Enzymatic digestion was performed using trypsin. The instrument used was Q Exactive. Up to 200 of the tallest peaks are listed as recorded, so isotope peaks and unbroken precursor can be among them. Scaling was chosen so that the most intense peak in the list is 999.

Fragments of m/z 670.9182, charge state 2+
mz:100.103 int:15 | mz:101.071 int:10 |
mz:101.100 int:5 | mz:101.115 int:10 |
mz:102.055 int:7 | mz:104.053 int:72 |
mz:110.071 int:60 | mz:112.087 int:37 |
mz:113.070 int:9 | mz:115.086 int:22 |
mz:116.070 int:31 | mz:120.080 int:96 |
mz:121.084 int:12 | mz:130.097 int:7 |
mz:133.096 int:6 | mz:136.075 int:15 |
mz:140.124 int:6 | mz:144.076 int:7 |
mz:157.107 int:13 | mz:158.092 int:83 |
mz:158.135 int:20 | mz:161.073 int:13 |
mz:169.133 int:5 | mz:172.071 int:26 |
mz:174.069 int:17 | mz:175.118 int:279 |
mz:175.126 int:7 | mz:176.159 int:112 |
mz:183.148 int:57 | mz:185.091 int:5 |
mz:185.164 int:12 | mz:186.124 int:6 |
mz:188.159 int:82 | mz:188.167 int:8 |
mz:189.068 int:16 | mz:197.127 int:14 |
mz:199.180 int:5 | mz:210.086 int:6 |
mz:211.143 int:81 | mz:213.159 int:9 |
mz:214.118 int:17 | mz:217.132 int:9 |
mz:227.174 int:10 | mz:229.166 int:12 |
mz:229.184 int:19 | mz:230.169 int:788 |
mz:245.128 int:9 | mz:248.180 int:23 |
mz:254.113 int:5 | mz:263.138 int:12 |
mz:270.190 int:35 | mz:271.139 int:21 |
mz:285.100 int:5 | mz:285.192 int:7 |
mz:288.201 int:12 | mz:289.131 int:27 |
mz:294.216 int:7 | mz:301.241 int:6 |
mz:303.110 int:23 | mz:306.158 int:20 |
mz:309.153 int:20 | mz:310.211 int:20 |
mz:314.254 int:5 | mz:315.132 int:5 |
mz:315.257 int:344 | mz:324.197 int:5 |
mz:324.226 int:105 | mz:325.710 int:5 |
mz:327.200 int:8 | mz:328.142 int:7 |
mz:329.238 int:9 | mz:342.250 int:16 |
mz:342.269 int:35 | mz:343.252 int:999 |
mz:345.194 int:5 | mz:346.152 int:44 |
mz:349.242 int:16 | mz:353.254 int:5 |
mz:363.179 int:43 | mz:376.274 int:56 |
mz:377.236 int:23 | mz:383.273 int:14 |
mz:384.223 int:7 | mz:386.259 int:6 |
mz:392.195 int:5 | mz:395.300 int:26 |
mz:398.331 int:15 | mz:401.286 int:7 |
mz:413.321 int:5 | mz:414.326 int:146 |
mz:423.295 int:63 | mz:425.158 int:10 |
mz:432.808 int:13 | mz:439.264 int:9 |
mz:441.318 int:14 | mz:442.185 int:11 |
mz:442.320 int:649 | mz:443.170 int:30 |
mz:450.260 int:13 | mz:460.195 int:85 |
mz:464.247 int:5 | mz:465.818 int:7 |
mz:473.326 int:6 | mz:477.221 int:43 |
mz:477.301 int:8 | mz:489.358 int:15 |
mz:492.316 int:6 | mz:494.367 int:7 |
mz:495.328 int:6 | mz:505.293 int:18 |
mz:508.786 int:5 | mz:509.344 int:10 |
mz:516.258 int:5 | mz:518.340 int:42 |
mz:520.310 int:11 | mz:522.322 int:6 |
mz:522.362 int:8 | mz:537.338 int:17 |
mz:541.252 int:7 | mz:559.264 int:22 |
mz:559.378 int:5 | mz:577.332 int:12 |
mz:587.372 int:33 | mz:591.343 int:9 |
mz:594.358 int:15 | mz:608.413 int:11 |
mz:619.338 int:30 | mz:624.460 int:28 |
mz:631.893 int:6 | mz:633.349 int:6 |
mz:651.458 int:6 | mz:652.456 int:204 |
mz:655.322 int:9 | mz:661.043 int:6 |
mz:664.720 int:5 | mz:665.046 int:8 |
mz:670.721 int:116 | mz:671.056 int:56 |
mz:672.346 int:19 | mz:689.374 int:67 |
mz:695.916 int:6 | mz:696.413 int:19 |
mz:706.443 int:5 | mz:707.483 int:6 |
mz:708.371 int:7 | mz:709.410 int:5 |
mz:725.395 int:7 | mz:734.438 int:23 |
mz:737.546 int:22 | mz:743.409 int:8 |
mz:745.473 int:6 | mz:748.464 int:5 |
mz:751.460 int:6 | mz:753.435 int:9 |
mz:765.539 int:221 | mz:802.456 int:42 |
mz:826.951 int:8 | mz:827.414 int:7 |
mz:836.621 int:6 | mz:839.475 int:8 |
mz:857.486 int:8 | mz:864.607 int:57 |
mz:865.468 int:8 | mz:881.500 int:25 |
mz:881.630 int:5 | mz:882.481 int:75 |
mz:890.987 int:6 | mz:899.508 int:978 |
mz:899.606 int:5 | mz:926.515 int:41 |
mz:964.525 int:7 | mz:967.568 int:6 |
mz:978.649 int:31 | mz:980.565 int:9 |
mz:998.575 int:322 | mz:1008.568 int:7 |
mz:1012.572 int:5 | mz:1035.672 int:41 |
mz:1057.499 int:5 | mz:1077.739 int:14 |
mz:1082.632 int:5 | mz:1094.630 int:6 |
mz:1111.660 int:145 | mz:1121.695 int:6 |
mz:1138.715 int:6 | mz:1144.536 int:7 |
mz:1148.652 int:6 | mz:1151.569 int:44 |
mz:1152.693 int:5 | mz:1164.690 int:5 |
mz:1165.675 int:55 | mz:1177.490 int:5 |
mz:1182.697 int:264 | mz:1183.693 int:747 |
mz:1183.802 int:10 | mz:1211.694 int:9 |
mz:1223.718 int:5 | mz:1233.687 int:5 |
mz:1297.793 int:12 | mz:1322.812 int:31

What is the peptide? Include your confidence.
[TMT6plex]-LVPILVNGMR (99%)

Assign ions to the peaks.
imm(M) 104.053
imm(R-NH3) 112.087
int(NG-CO) 144.076
y1-H2O 157.107
y1-NH3 158.092
int(GM-CO) 161.073
int(VP-CO) 169.133
int(NG) 172.071
y1 175.118
int(PI-CO) 183.148
int(LV-CO) 185.164
int(VN-CO) 186.124
int(GM) 189.068
int(VP) 197.127
int(IL-CO) 199.180
int(PI) 211.143
int(LV) 213.159
int(VN) 214.118
int(IL) 227.174
intact tag 230.169
int(VNG) 271.139
y2-NH3 289.131
int(NGM) 303.110
y2 306.158
int(VPI) 310.211
a1 315.257
int(PIL) 324.226
int(LVN) 327.200
b1 343.252
y3-NH3 346.152
y3 363.179
int(LVNG) 384.223
a2 414.326
int(VPIL) 423.295
b2 442.320
y8++ 450.260
y4-NH3 460.195
y4 477.221
int(PILVN) 537.338
y5-NH3 559.264
int(PILVNG) 594.358
a4 624.460
b4 652.456
y6 689.374
a5 737.546
b5 765.539
y7 802.456
b6 864.607
y8-NH3 882.481
y8 899.508
b7 978.649
y9 998.575
b8 1035.672

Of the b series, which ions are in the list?
b1, b2, b4, b5, b6, b7 and b8.